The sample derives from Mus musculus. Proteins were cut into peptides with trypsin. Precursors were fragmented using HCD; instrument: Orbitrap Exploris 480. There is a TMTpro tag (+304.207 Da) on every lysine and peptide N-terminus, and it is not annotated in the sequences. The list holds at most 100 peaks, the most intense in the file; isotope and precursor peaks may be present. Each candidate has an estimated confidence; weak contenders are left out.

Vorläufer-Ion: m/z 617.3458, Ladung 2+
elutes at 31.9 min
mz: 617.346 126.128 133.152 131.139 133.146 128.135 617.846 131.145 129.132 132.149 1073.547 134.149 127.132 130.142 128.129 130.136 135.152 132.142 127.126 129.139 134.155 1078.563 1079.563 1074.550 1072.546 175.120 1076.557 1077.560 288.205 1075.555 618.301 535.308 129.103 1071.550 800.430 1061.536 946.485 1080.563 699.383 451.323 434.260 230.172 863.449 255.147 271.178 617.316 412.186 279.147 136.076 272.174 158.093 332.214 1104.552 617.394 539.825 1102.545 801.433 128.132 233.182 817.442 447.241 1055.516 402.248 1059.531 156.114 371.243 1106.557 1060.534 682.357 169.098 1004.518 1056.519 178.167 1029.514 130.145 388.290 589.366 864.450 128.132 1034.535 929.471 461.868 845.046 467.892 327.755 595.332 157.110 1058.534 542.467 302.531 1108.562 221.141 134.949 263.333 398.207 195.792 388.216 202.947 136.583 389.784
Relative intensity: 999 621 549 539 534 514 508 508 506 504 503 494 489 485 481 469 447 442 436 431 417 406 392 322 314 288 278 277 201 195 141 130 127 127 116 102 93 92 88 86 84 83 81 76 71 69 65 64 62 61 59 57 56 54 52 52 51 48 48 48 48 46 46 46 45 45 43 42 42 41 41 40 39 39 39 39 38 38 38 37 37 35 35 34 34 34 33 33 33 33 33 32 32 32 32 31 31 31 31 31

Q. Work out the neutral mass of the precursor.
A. The value is 1232.677 Da, the product of (m/z − 1.00728) and 2.

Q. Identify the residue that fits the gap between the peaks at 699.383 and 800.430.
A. That is a gap of 101.047, so it matches threonine (T) (residue mass 101.048).

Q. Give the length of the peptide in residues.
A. Length: 8 residues.

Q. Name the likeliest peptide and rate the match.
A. ETPQGELR
Probability: 95%

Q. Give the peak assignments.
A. {"126.128": "reporter ion", "127.126": "reporter ion", "127.132": "reporter ion", "128.129": "reporter ion", "128.132": "reporter ion", "128.132": "reporter ion", "128.135": "reporter ion", "129.132": "reporter ion", "129.139": "reporter ion", "130.136": "reporter ion", "130.142": "reporter ion", "130.145": "reporter ion", "131.139": "reporter ion", "131.145": "reporter ion", "132.142": "reporter ion", "132.149": "reporter ion", "133.146": "reporter ion", "133.152": "reporter ion", "134.149": "reporter ion", "134.155": "reporter ion", "135.152": "reporter ion", "157.110": "y1-18", "158.093": "y1-17", "175.120": "y1", "271.178": "y2-17", "288.205": "y2", "412.186": "PQGE internal", "434.260": "b1", "535.308": "b2", "617.346": "precursor(2+)", "617.846": "precursor(2+) isotope", "682.357": "y6-17", "699.383": "y6", "800.430": "y7", "801.433": "y7 isotope", "817.442": "b5", "946.485": "b6"}

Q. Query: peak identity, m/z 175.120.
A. m/z 175.120 = y1; the last residue (R), charge 1+.